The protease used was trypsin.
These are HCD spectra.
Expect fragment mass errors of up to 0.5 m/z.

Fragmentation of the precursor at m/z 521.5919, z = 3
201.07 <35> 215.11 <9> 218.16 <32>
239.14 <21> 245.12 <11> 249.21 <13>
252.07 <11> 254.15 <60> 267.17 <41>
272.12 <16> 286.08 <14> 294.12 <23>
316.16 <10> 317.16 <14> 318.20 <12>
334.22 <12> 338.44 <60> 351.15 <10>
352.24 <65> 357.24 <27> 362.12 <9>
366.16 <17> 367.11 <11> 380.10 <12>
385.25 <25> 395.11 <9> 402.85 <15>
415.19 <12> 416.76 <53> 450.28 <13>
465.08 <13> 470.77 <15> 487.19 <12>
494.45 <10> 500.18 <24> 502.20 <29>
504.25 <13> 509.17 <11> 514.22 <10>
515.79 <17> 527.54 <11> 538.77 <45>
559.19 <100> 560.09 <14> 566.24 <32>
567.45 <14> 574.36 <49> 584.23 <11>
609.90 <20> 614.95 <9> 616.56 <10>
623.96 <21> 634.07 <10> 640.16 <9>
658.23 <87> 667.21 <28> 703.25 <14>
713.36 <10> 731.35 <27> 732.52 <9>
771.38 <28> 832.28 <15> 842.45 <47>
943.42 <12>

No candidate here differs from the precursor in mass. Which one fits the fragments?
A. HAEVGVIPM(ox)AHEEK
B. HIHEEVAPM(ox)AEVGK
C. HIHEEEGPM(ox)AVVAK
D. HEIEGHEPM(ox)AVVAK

Candidate D, HEIEGHEPM(ox)AVVAK. The b and y ions that match come to 4 for A, 3 for B, 14 for C and 20 for D.

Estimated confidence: firm
Peak assignments: y2 = 218.16 | a2 = 239.14 | b2 = 267.17 | y3 = 317.16 | y7^2+ = 366.16 | b7^2+ = 416.76 | y5 = 487.19 | b4 = 509.17 | precursor-H2O^3+ = 515.79 | b9^2+ = 538.77 | b5 = 566.24 | b10^2+ = 574.36 | b11-H2O^2+ = 614.95 | b11^2+ = 623.96 | b6 = 703.25 | y13^2+ = 713.36 | y7 = 731.35 | y7 iso1 = 732.52 | b7 = 832.28